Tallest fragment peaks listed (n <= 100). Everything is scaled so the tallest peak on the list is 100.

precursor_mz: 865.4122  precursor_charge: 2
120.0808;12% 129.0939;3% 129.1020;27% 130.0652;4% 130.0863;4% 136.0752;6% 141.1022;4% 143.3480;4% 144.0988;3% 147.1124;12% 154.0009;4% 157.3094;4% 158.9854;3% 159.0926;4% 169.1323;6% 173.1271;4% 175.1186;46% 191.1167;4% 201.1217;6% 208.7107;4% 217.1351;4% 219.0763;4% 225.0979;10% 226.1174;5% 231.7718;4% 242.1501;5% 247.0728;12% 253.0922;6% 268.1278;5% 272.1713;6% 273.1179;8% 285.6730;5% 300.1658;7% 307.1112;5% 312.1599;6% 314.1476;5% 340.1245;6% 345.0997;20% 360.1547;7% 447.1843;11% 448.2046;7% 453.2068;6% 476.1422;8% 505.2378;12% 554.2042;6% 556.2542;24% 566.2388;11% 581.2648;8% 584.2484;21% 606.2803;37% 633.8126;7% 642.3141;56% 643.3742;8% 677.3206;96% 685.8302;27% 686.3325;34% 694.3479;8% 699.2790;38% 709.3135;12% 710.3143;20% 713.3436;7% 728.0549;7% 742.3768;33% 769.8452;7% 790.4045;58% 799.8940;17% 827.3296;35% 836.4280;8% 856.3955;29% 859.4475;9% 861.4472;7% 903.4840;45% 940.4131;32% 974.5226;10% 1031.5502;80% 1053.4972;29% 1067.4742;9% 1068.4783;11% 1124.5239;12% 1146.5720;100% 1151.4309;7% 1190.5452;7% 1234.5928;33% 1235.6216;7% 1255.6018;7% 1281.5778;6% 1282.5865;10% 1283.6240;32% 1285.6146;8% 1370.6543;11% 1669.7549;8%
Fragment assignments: 175.12 y1 +R, 448.20 y4 +SAD, 505.24 y5 +G, 606.28 y6 +T, 677.32 y7 +A, 790.40 y8 +I, 903.48 y9 +L, 974.52 y10 +A, 1031.55 y11 +G, 1146.57 y12 +D, 1283.62 y13 +H, 642.31 y13^2, 1370.65 y14 +S, 685.83 y14^2, 742.38 y15^2 +I, 799.89 y16^2 +D, 247.07 b2 +MD, 360.15 b3 +I, 447.18 b4 +S, 584.25 b5 +H, 699.28 b6 +D, 827.33 b8 +GA, 940.41 b9 +L, 1053.50 b10 +I, 1124.52 b11 +A, 1282.59 b13 +TG, 273.12 y2-NH3, 633.81 y13-NH3^2, 566.24 b5-H2O, 219.08 a2, 556.25 a5, 856.40 precursor-H2O^2, 173.13 int(IS-CO), 201.12 int(IS), 225.10 int(SH), 242.15 int(GAL), 253.09 int(HD), 340.12 int(SHD), 453.21 int(DISH), 686.33 y14^2 isotope
Call: MDISHDGALIATGSADR (confident, 99%)
Modifications: none | Molecular formula: C70H116N22O27S | Calculated monoisotopic mass: 1728.8101 Da | Precursor mass error: -0.1 ppm | Share of listed intensity explained: 72% | Bonds covered: 14 of 16 | Taxon: Homo sapiens | Order not shown by the fragments: S14-D16

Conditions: The sample originates from Homo sapiens. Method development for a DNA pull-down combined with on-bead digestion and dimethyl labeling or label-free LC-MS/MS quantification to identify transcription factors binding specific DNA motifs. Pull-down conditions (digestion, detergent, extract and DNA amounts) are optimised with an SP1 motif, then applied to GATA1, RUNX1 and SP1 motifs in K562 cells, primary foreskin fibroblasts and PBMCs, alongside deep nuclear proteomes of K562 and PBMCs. Recorded for this sample: strain: K562; treatment: none (nuclear proteome); extract: nuclear extract, FASP digest; method: label-free, SAX fractionation; fraction: SAX pH 8. Precursor fragmentation: HCD.